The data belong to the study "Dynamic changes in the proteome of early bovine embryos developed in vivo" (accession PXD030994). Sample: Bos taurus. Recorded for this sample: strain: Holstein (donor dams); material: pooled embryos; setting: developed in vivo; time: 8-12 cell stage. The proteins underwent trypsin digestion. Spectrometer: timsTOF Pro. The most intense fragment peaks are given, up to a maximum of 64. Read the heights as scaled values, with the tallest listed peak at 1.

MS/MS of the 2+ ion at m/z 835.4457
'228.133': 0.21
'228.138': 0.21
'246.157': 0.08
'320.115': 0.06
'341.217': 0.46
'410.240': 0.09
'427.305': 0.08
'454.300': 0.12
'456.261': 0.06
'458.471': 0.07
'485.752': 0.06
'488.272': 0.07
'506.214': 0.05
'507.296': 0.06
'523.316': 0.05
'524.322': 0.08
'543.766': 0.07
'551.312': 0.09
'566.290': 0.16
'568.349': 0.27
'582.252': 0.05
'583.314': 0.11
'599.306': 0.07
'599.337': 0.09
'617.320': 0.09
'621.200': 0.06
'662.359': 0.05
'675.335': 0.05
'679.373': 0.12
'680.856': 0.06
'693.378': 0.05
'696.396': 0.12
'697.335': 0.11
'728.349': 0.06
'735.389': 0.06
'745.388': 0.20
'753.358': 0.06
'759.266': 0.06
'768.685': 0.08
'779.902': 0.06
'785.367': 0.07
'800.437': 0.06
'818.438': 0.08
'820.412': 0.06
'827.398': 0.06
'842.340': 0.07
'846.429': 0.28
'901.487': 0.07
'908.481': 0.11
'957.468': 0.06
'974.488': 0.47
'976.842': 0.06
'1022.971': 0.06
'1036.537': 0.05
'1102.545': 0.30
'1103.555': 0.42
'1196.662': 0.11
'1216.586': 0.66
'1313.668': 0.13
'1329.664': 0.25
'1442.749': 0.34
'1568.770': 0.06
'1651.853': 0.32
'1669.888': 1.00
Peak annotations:
  228.133 b2
  246.157 y2
  341.217 b3
  454.300 b4
  551.312 b5-17
  568.349 b5
  599.306 y5-18
  617.320 y5
  679.373 b6-17
  696.396 b6
  728.349 y6-17
  745.388 y6
  846.429 y7
  908.481 b8-17
  957.468 y8-17
  974.488 y8
  1036.537 b9-17
  1102.545 y9
  1216.586 y10
  1329.664 y11
  1442.749 y12
  1669.888 p
Putative peptide: INLLNQQTQEELAR (confidence 0.99)
Molecular formula: C70H120N22O25
Monoisotopic mass: 1668.8795 Da
Precursor mass error: -1.6 ppm
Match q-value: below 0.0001
Taxon: Bos taurus
Measured neutral mass: 1668.877 Da
Residues whose order the peaks leave open: I1-N2, E10-L12, A13-R14